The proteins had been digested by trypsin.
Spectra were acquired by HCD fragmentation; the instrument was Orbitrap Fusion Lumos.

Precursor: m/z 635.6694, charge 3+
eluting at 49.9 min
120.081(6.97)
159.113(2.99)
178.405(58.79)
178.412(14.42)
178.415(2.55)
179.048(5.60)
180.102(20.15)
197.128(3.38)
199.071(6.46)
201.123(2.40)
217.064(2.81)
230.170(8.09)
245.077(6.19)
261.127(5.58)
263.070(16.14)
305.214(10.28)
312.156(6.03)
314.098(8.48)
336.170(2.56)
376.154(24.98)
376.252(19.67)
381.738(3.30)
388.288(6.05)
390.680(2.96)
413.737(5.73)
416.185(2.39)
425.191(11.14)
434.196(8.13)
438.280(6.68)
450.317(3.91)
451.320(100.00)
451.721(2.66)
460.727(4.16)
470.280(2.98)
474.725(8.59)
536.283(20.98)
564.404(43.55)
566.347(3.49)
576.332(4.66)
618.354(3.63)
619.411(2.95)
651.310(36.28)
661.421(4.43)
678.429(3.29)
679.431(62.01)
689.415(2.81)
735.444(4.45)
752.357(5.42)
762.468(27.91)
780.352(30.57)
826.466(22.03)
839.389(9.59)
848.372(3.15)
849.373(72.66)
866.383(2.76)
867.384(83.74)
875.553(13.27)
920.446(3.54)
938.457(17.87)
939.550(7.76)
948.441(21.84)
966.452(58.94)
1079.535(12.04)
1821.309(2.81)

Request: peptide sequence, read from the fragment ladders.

The neutral mass calculated from the precursor m/z 635.6694 and charge 3+ is 1903.986 Da.

For the y series, read from the C-terminus and start from water plus a proton (19.018):
y1 451.320: +432.302 = K(+304.21)
y2 564.404: +113.084 = L/I
y3 679.431: +115.027 = D
y4 826.466: +147.035 = M(+15.99)
y5 939.550: +113.084 = L/I
The gap from the last y ion to the whole peptide (MH+) is 965.44, which corresponds to an open gap

The b-ion series, read from the N-terminus, with a start of 1.007 (one proton):
b1 376.252: +375.245 = A with the terminal +304.21
b2 536.283: +160.031 = C(+57.02)
b3 651.310: +115.027 = D
b4 780.352: +129.042 = E
b5 867.384: +87.032 = S
b6 966.452: +99.068 = V
b7 1079.535: +113.083 = L/I

The matched peptide is (+304.21)-AC(+57.02)DESVLM(+15.99)DLK(+304.21), calculated mass 1903.988 Da. These steps cannot tell L from I.

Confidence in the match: almost certain, 99%
Fragment ions: 245.077 = internal DE, 261.127 = internal LM(+15.99), 263.070 = internal M(+15.99)D, 305.214 = cleaved tag, 376.154 = internal LM(+15.99)D, 376.252 = b1, 381.738 = y4-CH4SO++, 413.737 = y4++, 438.280 = y5-CH4SO++, 451.320 = y1, 470.280 = y5++, 536.283 = b2, 564.404 = y2, 651.310 = b3, 661.421 = y3-H2O, 679.431 = y3, 752.357 = a4, 762.468 = y4-CH4SO, 780.352 = b4, 826.466 = y4, 839.389 = a5, 849.373 = b5-H2O, 867.384 = b5, 875.553 = y5-CH4SO, 938.457 = a6, 939.550 = y5, 948.441 = b6-H2O, 966.452 = b6, 1079.535 = b7